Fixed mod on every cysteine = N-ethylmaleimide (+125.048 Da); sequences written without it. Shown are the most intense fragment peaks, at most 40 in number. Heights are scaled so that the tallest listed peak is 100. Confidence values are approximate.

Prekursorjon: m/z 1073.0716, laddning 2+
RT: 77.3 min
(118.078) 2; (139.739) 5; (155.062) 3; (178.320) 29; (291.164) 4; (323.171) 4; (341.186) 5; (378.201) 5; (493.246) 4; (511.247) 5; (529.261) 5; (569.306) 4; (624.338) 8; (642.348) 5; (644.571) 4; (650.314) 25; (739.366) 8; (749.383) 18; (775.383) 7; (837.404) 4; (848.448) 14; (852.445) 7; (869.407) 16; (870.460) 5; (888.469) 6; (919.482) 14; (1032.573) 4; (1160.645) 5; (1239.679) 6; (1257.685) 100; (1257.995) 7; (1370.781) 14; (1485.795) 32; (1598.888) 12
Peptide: GLSTSTIDLPQIAVVGSQSSGK - 99%
Calculated mass: 2144.1325 Da | Mass error: -1.8 ppm | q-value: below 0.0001
Peak assignments:
y(3): 291.164
b(4)-H2O: 341.186
y(4): 378.201
b(6)-H2O: 529.261
b(7)-H2O: 642.348
y(7): 650.314
y(8): 749.383
b(8): 775.383
y(9): 848.448
b(9)-H2O: 870.460
b(9): 888.469
y(10): 919.482
y(11): 1032.573
y(12): 1160.645
y(13)-H2O: 1239.679
y(13): 1257.685
y(14): 1370.781
y(15): 1485.795
y(16): 1598.888

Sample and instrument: Organisms in this study: Yarrowia lipolytica and Rhodotorula toruloides. Enzyme used for proteolysis: trypsin. Fragmentation method: HCD.